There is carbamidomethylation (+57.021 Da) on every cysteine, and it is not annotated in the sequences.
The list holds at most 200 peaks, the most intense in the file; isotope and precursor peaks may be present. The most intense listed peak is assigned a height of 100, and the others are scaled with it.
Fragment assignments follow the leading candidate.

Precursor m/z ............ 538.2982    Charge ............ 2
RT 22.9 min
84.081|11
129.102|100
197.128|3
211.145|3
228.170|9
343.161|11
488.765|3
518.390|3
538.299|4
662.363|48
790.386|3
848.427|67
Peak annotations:
- y6, 662.363
- y8, 848.427
- y9²⁺, 488.765
- b2, 228.170
- b2-NH3, 211.145
- precursor²⁺, 538.299
- imm K-NH3, 84.081
Possible peptides:
1. VKGEPFAATR, probability 90%
Elemental formula: C48H78N14O14
Calculated monoisotopic mass: 1074.5822 Da
Precursor mass error: -0.3 ppm
Explained intensity: 55%
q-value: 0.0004
From protein: Probable malate:quinone oxidoreductase (mqo, A0A4Y4B1B1)
Location: 163-172
Precursor neutral mass: 1074.582 Da

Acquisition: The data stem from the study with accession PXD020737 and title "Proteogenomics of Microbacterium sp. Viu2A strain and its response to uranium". The material is from Microbacterium sp. Proteins separated briefly by SDS-PAGE, excised as polyacrylamide bands, trypsin-digested; peptides analysed by nanoLC-MS/MS on a Q Exactive HF with a 180-min gradient. Experimental condition: strain: Viu2A. Proteins were cut into peptides with trypsin. The instrument used was Q Exactive HF.